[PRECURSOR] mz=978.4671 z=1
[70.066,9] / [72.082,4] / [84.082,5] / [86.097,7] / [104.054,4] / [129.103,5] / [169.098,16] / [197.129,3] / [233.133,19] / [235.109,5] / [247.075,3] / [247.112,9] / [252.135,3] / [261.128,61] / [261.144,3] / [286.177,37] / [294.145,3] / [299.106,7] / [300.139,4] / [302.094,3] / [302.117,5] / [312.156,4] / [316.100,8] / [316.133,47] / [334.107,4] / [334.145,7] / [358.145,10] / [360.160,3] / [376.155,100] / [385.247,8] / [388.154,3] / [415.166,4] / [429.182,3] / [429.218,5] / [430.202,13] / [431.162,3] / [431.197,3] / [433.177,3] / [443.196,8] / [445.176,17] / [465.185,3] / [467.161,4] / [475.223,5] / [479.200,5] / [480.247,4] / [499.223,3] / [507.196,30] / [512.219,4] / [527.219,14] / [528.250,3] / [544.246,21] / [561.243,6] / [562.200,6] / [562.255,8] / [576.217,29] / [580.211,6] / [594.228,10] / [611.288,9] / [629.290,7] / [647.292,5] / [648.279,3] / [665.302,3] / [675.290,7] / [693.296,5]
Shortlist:
  M[Oxidation]LDMSVPAV | secure, 99%
Calculated monoisotopic mass: 977.4562 Da
Bond coverage: 5 of 8
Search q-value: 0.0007
Source protein: Lon protease homolog 2, peroxisomal (LONP2, Q86WA8)
Organism: Homo sapiens
Measured neutral mass: 977.460 Da
Residues the ladder does not order: M1-L2, P7-V9
Assignments: immonium P = 70.066, immonium V = 72.082, immonium L/I = 86.097, immonium M = 104.054, int(PA) = 169.098, b2-CH4SO = 197.129, a2 = 233.133, int(DM) = 247.075, b2 = 261.128, y3 = 286.177, b3-CH4SO = 312.156, int(DMS) = 334.107, int(LDM) = 360.160, b3 = 376.155, y4 = 385.247, int(DMSV) = 433.177, b4-CH4SO = 443.196, a4 = 479.200, b4 = 507.196, b5-H2O = 576.217, b5 = 594.228, a6 = 665.302, b6-H2O = 675.290, b6 = 693.296

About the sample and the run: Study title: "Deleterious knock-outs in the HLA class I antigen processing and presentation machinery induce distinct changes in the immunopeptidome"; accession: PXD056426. The sample material stems from Homo sapiens. Experimental condition: strain: HAP1; material: cultured cells; extract: HLA class I immunopeptides (W6/32 immunoprecipitation). No digest: the peptides were measured without adding a protease. Fragment spectra were generated by HCD and measured on Q Exactive HF.